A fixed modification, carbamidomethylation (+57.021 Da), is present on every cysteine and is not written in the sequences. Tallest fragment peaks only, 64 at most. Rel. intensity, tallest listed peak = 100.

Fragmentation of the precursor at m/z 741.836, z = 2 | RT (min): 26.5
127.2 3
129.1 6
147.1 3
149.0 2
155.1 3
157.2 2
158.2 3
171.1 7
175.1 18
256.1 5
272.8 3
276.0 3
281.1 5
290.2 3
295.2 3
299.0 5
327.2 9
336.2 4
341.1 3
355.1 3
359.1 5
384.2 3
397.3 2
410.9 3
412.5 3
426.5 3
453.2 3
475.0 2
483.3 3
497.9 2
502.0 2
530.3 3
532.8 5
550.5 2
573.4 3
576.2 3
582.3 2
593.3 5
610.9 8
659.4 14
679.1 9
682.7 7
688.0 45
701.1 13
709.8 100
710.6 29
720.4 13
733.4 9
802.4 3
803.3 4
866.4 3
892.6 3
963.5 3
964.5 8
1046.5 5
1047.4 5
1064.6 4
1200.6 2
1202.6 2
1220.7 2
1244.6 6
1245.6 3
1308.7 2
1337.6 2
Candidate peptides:
#1 TPGVM[+15.9949]GSDEFRDR | 90%
Elemental formula: C60H95N19O23S
Intensity explained: 15%
Bonds covered: 5 of 12
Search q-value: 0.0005
Protein's organism: Mycolicibacterium smegmatis
Ion assignments: y1 = 175.1, y2 = 290.2, y4 = 593.3, b3 = 256.1, b4 = 355.1, b12 = 1308.7, y4-NH3 = 576.2, y8-H2O = 963.5, y8-NH3 = 964.5, a2 = 171.1, a4 = 327.2

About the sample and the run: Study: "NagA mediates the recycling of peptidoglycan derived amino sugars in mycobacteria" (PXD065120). Sample origin: Mycolicibacterium smegmatis. Experimental condition: material: whole cells; medium: Middlebrook 7H9; time: mid-exponential phase (OD600 0.8); genotype: wild type. Protease: trypsin. Tandem mass spectra were obtained on Orbitrap Fusion. Fragment tolerance: 0.5 m/z.